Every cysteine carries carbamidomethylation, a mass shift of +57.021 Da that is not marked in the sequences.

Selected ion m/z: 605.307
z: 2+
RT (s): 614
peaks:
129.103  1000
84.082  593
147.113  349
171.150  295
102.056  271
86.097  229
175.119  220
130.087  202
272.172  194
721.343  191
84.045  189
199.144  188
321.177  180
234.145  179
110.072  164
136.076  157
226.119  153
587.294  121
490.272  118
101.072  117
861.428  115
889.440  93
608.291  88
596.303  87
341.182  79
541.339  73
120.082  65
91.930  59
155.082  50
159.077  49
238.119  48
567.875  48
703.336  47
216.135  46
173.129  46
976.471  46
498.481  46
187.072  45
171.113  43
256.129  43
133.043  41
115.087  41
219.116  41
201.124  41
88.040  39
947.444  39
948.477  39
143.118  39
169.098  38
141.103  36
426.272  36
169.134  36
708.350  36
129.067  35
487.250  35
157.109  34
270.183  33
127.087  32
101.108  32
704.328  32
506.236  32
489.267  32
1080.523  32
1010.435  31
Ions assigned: [(147.113, "y1 +K"), (234.145, "y2 +S"), (321.177, "y3 +S"), (489.267, "y5 +PA"), (487.250, "b4"), (721.343, "b6 +FS"), (889.440, "b8 +PA"), (976.471, "b9 +S"), (129.103, "y1-H2O"), (130.087, "y1-NH3"), (216.135, "y2-H2O"), (703.336, "b6-H2O"), (704.328, "b6-NH3"), (948.477, "a9"), (596.303, "parent-H2O(2+)"), (238.119, "internal-SPA-H2O"), (256.129, "internal-SPA"), (84.045, "Q-NH3 immonium"), (84.082, "K-NH3 immonium"), (101.072, "Q immonium"), (101.108, "K immonium"), (120.082, "F immonium")]
Best match: RMQAFSPASSK 99%
Modifications: none
Calculated mass: 1208.5972 Da
Explained intensity: 51%
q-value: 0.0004
Observed mass: 1208.599 Da
Stretches of unproven order: R1-A4, F5-S6, P7-A8

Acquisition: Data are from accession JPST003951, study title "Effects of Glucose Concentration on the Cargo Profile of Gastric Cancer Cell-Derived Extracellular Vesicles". Species sampled: Mus musculus. Sample details: strain: GAN-KP gastric cancer cells; material: extracellular vesicles from conditioned medium. enzyme=trypsin. Acquisition instrument: Q Exactive.